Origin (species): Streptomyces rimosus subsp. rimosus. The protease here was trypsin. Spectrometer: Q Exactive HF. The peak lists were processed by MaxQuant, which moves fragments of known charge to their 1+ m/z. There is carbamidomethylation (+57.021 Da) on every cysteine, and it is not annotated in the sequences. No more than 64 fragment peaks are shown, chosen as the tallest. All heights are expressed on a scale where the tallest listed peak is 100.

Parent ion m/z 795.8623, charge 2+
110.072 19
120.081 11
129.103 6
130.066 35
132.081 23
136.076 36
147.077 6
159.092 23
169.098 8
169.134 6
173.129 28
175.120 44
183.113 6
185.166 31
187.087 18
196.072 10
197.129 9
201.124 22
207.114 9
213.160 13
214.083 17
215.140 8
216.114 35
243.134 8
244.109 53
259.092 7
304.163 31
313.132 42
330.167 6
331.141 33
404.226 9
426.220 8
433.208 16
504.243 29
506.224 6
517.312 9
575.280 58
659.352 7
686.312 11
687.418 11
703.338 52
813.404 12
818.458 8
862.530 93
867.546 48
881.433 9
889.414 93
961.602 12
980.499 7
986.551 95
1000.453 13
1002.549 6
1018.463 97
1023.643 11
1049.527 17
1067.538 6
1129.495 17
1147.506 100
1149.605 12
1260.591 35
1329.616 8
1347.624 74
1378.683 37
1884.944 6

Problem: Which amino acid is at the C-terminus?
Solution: Arginine [R].

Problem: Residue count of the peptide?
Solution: 13 residues in total.

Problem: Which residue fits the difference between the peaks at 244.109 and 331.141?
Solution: The gap is 87.032, which matches serine (S), residue mass 87.032.

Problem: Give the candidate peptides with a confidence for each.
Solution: GWSLEEWQAAEER
ID confidence: 99%

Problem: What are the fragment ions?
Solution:
175.12  y1
304.16  y2
433.21  y3
504.24  y4
575.28  y5
703.34  y6
889.41  y7
1018.46  y8
1147.51  y9
1260.59  y10
1347.62  y11
244.11  b2
331.14  b3
686.31  y6-17
1000.45  y8-18
1129.50  y9-18
1329.62  y11-18
313.13  b3-18
426.22  b4-18
216.11  a2
173.13  int. SL-28
183.11  int. SL-18
201.12  int. SL
215.14  int. LE-28
243.13  int. LE
259.09  int. EE
330.17  int. SLE
159.09  Imm-W

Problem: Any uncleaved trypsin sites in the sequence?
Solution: Zero.